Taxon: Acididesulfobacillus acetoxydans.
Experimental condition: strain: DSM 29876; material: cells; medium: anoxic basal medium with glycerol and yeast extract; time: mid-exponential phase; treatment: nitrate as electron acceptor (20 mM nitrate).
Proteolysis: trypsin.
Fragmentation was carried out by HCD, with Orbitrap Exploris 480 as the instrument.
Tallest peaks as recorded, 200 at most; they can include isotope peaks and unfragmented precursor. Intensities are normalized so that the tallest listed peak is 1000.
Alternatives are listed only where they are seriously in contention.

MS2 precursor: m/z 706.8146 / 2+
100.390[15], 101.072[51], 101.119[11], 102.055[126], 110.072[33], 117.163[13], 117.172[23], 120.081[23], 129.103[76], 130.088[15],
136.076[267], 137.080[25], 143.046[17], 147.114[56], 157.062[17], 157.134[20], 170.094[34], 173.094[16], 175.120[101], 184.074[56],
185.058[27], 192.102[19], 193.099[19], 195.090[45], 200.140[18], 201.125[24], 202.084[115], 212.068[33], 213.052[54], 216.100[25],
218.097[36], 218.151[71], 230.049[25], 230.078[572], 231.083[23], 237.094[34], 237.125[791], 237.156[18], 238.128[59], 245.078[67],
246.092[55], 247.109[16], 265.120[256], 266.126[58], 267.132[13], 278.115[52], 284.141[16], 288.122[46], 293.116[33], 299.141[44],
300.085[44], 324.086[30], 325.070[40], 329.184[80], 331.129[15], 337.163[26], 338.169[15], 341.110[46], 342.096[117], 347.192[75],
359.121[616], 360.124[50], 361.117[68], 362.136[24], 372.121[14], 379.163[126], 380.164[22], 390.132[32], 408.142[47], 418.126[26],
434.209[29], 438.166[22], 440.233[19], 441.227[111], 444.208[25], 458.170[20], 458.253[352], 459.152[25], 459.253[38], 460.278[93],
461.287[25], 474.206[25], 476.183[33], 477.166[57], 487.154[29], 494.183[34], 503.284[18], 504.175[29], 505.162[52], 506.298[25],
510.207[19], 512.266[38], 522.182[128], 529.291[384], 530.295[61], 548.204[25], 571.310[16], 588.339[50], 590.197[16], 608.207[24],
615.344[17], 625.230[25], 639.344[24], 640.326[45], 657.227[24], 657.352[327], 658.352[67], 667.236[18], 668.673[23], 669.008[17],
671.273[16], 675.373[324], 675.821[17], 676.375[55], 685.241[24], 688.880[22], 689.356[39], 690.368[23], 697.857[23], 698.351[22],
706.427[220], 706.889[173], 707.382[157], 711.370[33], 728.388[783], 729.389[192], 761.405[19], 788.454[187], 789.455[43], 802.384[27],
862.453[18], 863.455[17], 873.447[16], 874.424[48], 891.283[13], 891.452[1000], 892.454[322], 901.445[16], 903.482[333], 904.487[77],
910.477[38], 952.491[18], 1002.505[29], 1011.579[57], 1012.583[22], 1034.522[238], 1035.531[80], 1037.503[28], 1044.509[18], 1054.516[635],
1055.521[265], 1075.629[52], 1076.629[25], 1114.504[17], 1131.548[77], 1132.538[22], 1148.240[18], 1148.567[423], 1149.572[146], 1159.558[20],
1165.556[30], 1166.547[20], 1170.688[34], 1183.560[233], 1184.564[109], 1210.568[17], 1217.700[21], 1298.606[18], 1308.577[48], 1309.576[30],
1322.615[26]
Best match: NDEYYAQAPWR (0.90)
Chemical formula: C64H85N17O20 | Calculated mass: 1411.6157 Da | Precursor error: -0.7 ppm | Cleavages seen: 8 of 10 | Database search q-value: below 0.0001 | Protein match: Myo-inositol 2-dehydrogenase (DEACI_0262, A0A8S0XAA5) | Protein positions: 163-173 | Measured neutral mass: 1411.615 Da
Annotated peaks: 175.12 is y1, 458.25 is y3, 529.29 is y4, 657.35 is y5, 728.39 is y6, 891.45 is y7, 1054.52 is y8, 1183.56 is y9, 230.08 is b2, 359.12 is b3, 522.18 is b4, 441.23 is y3-17, 512.27 is y4-17, 640.33 is y5-17, 874.42 is y7-17, 1165.56 is y9-18, 212.07 is b2-18, 213.05 is b2-17, 341.11 is b3-18, 342.10 is b3-17, 504.18 is b4-18, 505.16 is b4-17, 667.24 is b5-18, 202.08 is a2, 331.13 is a3, 245.08 is int. DE, 284.14 is int. PW, 293.12 is int. EY, 390.13 is int. DEY-18, 408.14 is int. DEY, 434.21 is int. YAQA, 101.07 is imm. Q, 102.06 is imm. E, 136.08 is imm. Y, 137.08 is imm. Y iso1, 231.08 is b2 iso1, 360.12 is b3 iso1, 459.25 is y3 iso1, 530.30 is y4 iso1, 658.35 is y5 iso1, 729.39 is y6 iso1, 892.45 is y7 iso1, 1055.52 is y8 iso1, 1184.56 is y9 iso1
Apparently also in the isolation window: TYNMDISQIEAK (2+, m/z 706.84): 147.11 is y1, 218.15 is y2, 265.12 is b2, 347.19 is y3, 379.16 is b3, 460.28 is y4, 510.21 is b4, 588.34 is y5, 625.23 is b5, 675.37 is y6, 788.45 is y7, 903.48 is y8, 1034.52 is y9, 1148.57 is y10